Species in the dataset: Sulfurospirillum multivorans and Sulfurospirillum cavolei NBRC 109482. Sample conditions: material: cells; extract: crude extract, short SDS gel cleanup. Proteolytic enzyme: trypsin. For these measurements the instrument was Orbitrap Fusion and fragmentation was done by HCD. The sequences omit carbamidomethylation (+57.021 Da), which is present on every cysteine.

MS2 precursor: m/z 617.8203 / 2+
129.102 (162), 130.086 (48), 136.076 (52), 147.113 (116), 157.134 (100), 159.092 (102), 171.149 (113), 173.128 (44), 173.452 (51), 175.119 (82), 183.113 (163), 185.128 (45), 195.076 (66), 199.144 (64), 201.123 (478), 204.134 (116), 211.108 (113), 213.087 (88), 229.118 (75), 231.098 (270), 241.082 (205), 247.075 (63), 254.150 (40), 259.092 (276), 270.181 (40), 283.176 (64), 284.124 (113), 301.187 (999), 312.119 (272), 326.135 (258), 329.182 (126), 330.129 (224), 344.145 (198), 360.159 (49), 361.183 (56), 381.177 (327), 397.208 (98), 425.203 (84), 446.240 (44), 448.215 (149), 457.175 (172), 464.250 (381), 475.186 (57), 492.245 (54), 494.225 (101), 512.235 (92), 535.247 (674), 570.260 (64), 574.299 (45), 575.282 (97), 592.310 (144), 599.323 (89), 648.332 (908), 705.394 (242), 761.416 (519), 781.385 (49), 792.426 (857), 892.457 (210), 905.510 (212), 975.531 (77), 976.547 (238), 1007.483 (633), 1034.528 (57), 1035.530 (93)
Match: EEALSLQYPGK [near certain]
Modified residues: none
Elemental formula: C55H87N13O19
Calculated mass: 1233.6241 Da
Error: +1.6 ppm
Bond coverage: 9 of 10
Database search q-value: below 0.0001
Species: Sulfurospirillum multivorans
Observed mass: 1233.626 Da
Residues the ladder does not order: none
Fragment assignments:
129.102 162 y1-H2O
130.086 48 y1-NH3
136.076 52 Imm-Y
147.113 116 y1
157.134 100 int. AL-CO
159.092 102 n/a
171.149 113 n/a
173.128 44 int. LS-CO
173.452 51 n/a
175.119 82 n/a
183.113 163 int. LS-H2O
185.128 45 int. AL
195.076 66 n/a
199.144 64 n/a
201.123 478 int. LS
204.134 116 y2
211.108 113 n/a
213.087 88 n/a
229.118 75 n/a
231.098 270 a2
241.082 205 b2-H2O
247.075 63 n/a
254.150 40 n/a
259.092 276 b2
270.181 40 n/a
283.176 64 y3-H2O
284.124 113 n/a
301.187 999 y3
312.119 272 b3-H2O
326.135 258 n/a
329.182 126 int. SLQ
330.129 224 b3
344.145 198 n/a
360.159 49 n/a
361.183 56 n/a
381.177 327 n/a
397.208 98 n/a
425.203 84 b4-H2O
446.240 44 y4-H2O
448.215 149 n/a
457.175 172 n/a
464.250 381 y4
475.186 57 n/a
492.245 54 int. SLQY
494.225 101 n/a
512.235 92 b5-H2O
535.247 674 n/a
570.260 64 n/a
574.299 45 n/a
575.282 97 y5-NH3
592.310 144 y5
599.323 89 n/a
648.332 908 n/a
705.394 242 y6
761.416 519 n/a
781.385 49 n/a
792.426 857 y7
892.457 210 n/a
905.510 212 y8
975.531 77 n/a
976.547 238 y9
1007.483 633 n/a
1034.528 57 n/a
1035.530 93 n/a